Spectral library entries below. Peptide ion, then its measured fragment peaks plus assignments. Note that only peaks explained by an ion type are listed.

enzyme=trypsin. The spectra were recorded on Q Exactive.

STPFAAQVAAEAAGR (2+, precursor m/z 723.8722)
mass=175.12;height=810 [y1], mass=316.17;height=523 [int. PFA], mass=374.21;height=178 [y4], mass=387.20;height=229 [int. PFAA], mass=574.29;height=339 [y6], mass=629.83;height=325 [y13^2], mass=645.33;height=964 [y7], mass=744.40;height=689 [y8], mass=872.46;height=692 [y9], mass=943.49;height=999 [y10]
mass=1014.53;height=911 [y11], mass=1161.61;height=353 [y12], mass=1258.65;height=317 [y13]
Probability correct: 0.99

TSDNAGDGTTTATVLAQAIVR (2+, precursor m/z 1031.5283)
mass=141.07;height=147 [int. GT-18], mass=159.08;height=137 [int. GT], mass=173.13;height=179 [int. TV-28], mass=175.12;height=999 [y1], mass=201.12;height=458 [int. TV], mass=458.31;height=173 [y4], mass=586.37;height=286 [y5], mass=657.41;height=585 [y6], mass=770.49;height=659 [y7], mass=869.56;height=266 [y8]
mass=970.61;height=566 [y9], mass=1041.65;height=630 [y10], mass=1142.69;height=514 [y11], mass=1243.74;height=459 [y12], mass=1344.79;height=396 [y13], mass=1401.81;height=377 [y14], mass=1516.84;height=522 [y15], mass=1573.86;height=821 [y16], mass=1644.90;height=130 [y17]
Probability correct: 0.99